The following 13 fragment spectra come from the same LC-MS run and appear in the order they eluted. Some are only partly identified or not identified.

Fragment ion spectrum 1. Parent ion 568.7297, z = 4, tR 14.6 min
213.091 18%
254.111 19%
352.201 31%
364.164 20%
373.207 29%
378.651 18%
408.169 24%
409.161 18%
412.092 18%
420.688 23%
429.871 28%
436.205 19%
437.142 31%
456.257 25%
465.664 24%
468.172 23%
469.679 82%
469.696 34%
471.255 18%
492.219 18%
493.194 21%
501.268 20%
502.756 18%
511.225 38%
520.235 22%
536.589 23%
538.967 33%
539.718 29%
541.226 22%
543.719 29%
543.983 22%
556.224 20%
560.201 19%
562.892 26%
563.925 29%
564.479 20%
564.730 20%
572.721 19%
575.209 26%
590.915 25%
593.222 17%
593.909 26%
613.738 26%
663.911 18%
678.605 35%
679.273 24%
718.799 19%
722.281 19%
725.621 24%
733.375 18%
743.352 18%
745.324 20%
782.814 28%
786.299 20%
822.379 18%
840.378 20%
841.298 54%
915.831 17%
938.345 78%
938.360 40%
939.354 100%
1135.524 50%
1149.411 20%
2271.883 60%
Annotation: no assignments
Call: not identified

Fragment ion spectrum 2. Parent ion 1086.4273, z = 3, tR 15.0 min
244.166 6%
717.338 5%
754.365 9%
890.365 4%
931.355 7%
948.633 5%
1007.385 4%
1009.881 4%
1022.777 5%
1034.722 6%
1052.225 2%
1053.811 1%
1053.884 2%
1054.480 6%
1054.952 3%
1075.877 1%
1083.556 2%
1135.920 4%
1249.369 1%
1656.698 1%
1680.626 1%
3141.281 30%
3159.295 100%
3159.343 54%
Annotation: no assignments
Call: no confident match

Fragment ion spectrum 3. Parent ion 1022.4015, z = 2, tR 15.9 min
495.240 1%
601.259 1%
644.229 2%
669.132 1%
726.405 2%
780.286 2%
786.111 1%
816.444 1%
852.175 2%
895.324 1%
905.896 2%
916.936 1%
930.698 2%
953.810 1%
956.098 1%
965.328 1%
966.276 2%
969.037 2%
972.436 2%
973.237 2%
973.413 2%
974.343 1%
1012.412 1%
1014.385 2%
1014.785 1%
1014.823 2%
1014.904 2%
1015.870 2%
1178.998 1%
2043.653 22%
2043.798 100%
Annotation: no assignments
Call: no peptide assigned

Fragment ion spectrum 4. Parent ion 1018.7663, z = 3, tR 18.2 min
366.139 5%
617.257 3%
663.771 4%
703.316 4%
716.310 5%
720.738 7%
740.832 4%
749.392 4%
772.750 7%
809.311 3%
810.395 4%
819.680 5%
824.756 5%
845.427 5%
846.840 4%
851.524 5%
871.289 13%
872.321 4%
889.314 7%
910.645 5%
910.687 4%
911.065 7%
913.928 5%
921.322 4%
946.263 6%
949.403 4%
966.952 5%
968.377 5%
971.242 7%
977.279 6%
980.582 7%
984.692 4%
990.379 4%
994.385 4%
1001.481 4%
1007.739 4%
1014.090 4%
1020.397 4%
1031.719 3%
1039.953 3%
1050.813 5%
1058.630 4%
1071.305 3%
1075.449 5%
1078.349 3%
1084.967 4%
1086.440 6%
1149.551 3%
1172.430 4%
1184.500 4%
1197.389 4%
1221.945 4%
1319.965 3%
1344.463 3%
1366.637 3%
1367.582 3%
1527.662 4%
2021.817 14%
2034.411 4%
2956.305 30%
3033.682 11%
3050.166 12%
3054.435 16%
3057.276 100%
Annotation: no assignments
Call: not identified

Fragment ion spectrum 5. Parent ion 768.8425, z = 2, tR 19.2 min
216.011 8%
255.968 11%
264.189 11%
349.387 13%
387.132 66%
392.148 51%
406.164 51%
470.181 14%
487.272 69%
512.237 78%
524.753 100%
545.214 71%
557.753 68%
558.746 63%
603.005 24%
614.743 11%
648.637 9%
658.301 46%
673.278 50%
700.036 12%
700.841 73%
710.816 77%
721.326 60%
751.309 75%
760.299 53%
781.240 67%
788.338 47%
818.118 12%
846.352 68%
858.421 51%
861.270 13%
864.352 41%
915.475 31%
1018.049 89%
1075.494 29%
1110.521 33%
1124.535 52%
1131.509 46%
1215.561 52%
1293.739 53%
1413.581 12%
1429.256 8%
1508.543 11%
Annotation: no assignments
Call: not identified

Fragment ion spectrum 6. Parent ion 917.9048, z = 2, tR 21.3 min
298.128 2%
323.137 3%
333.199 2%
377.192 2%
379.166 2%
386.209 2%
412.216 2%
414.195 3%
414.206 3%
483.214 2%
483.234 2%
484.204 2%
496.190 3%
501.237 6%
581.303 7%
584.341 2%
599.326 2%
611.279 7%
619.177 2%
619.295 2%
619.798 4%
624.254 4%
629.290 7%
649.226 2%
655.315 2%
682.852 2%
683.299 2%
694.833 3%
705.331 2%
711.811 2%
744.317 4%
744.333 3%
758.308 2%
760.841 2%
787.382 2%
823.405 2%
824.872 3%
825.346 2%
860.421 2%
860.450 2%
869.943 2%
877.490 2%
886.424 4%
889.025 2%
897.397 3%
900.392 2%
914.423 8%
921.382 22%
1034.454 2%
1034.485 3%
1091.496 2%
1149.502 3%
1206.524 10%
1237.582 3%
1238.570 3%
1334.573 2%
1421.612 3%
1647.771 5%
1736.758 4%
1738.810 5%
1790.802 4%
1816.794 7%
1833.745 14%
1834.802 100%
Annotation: no assignments
Call: none found

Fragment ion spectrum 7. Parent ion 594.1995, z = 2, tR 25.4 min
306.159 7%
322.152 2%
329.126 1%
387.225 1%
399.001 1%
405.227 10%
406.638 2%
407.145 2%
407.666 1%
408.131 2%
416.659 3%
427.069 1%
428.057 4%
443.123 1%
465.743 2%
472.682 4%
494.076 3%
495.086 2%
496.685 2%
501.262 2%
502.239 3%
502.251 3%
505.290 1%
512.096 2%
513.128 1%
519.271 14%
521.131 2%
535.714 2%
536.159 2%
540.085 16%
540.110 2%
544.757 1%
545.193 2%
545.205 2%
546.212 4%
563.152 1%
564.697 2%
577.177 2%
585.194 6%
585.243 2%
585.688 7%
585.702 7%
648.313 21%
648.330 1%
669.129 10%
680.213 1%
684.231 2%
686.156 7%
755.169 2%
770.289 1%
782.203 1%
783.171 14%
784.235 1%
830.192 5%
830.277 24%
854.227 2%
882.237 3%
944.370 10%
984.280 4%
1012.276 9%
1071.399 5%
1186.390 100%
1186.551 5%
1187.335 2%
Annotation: no assignments
Call: unassigned

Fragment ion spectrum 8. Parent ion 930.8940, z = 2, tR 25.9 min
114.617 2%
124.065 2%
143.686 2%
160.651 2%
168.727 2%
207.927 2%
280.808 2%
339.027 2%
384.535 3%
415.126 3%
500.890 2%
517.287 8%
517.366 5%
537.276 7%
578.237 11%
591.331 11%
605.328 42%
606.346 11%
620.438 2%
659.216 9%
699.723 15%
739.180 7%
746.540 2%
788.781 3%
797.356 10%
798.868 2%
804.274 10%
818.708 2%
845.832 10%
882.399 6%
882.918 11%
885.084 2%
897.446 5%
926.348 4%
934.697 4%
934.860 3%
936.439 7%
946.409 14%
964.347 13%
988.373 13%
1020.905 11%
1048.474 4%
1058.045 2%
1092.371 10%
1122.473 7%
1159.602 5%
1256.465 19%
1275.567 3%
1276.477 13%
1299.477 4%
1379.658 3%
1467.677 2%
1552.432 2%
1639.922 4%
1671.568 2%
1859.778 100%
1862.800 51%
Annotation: no assignments
Call: none found

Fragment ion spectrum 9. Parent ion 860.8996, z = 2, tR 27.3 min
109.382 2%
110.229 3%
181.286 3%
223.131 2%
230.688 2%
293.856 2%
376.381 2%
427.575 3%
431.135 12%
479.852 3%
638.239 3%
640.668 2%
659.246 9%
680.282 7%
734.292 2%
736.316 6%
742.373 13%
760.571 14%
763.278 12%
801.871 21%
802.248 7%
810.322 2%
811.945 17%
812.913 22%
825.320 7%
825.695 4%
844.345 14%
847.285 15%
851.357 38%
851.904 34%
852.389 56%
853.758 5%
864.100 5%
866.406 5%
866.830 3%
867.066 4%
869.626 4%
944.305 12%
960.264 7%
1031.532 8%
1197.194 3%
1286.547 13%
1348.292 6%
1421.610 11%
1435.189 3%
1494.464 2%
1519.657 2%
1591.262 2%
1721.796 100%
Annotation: no assignments
Call: unknown

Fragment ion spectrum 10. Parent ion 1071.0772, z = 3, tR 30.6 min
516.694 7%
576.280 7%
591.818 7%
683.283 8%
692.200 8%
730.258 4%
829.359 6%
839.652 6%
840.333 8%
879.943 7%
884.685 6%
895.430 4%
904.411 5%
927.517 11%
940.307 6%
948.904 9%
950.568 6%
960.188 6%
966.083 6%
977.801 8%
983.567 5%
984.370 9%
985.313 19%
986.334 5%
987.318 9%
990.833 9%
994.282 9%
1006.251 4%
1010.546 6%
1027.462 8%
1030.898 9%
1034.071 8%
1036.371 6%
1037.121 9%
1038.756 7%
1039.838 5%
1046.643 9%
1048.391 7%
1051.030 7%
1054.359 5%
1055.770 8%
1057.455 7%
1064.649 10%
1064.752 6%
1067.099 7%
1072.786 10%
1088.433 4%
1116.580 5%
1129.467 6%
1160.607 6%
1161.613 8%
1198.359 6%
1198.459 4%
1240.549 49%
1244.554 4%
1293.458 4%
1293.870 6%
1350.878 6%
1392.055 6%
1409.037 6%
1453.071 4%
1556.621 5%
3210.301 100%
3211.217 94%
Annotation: no assignments
Call: unknown

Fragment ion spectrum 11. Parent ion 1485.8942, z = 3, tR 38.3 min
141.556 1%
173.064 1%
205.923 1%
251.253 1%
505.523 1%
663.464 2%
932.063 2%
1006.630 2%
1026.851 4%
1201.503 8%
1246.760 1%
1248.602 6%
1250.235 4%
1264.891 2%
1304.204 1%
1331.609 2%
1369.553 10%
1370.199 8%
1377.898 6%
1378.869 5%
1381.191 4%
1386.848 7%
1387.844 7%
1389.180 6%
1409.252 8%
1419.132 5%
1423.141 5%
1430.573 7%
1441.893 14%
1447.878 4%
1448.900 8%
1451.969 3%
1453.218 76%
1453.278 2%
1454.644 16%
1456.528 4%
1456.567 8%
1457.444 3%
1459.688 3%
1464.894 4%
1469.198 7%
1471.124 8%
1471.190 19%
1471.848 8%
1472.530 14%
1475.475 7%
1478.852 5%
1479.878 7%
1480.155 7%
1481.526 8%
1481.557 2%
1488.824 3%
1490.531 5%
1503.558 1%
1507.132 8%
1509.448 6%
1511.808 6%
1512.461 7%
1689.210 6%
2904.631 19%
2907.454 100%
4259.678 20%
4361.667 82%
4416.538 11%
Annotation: no assignments
Call: not identified

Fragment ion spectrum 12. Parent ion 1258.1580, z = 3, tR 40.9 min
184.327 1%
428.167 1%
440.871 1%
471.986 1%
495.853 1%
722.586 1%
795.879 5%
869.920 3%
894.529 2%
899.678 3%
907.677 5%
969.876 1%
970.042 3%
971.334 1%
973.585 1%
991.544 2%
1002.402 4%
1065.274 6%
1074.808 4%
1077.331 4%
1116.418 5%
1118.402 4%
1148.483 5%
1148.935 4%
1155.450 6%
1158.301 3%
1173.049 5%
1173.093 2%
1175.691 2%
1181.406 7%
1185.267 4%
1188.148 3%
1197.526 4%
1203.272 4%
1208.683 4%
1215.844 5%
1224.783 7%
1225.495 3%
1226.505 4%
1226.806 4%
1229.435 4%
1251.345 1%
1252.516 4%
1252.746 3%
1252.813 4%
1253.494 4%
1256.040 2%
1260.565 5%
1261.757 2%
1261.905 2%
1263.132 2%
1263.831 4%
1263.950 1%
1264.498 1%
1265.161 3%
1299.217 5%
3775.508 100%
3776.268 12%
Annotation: no assignments
Call: unassigned

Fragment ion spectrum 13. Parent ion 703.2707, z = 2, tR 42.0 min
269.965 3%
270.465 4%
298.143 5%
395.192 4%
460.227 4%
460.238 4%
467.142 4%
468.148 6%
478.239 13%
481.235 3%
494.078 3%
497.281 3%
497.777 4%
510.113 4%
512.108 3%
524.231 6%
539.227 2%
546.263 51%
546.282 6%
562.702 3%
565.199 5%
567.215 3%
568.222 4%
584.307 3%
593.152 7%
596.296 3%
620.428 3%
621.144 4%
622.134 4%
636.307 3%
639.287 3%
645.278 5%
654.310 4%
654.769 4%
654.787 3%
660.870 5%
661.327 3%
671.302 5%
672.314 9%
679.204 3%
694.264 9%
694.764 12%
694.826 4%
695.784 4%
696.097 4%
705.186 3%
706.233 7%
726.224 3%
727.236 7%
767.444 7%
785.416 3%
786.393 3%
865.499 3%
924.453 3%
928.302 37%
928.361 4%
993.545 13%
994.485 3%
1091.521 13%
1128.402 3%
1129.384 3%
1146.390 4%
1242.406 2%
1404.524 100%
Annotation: no assignments
Call: unknown

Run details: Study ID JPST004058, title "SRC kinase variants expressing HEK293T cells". Species of origin: Homo sapiens. enzyme=trypsin.